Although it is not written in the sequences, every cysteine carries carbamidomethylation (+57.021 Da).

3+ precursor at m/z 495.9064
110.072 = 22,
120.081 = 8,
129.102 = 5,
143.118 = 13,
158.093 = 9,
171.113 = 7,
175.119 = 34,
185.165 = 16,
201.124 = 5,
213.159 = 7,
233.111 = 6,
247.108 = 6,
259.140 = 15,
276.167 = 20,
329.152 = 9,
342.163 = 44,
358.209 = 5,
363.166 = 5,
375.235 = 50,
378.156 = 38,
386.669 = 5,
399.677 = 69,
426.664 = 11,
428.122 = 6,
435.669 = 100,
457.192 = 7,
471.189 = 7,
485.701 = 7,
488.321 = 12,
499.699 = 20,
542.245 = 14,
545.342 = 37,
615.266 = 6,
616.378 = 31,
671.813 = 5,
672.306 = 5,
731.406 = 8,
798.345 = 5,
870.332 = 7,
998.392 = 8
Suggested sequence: VLNQFDDAGIVTR, carrying a calcium ion in place of two protons (+37.947 Da) at an undetermined site
Conf.: 90%
Not ruled out: none
Explained peaks: [(375.235, "y3"), (545.342, "y5"), (175.119, "y1"), (616.378, "y6"), (276.167, "y2"), (185.165, "a2"), (259.140, "y2-NH3"), (488.321, "y4"), (158.093, "y1-NH3"), (120.081, "immonium F"), (731.406, "y7"), (998.392, "b9"), (213.159, "b2"), (870.332, "b7"), (358.209, "y3-NH3")]

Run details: The digestion used trypsin. Acquisition: HCD on Q Exactive HF.